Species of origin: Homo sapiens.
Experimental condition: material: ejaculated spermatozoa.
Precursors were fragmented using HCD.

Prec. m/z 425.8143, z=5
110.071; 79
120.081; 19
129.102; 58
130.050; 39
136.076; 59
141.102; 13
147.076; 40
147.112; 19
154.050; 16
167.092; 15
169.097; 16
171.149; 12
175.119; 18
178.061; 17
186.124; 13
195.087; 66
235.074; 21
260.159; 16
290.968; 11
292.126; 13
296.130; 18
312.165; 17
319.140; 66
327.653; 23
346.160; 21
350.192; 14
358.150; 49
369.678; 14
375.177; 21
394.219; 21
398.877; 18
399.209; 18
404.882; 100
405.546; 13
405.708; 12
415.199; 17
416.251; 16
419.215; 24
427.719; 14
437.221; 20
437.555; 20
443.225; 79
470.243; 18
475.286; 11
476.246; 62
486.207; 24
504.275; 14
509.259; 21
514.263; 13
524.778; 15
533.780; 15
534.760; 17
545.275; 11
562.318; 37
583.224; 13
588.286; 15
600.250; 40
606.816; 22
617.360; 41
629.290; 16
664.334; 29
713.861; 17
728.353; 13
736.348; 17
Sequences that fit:
* GHYQNVVDVREEHSSKLQ, 0.99
Error: +0.1 ppm
Bonds covered: 12 of 17
Stretches of unproven order: G1-H2, V9-E12, S15-K16
Matched peaks: 110.071 = imm H, 130.050 = y1-NH3, 136.076 = imm Y, 147.076 = y1, 167.092 = a2, 195.087 = b2, 260.159 = y2, 292.126 = YQ internal, 350.192 = y6 2+, 358.150 = b3, 404.882 = y10 3+, 405.708 = y7-H2O 2+, 416.251 = SSKL internal, 443.225 = y11 3+, 475.286 = y4, 476.246 = y12 3+, 486.207 = b4, 514.263 = VREE internal, 562.318 = y5, 583.224 = b5-NH3, 600.250 = b5, 606.816 = y10 2+, 664.334 = y11 2+, 713.861 = y12 2+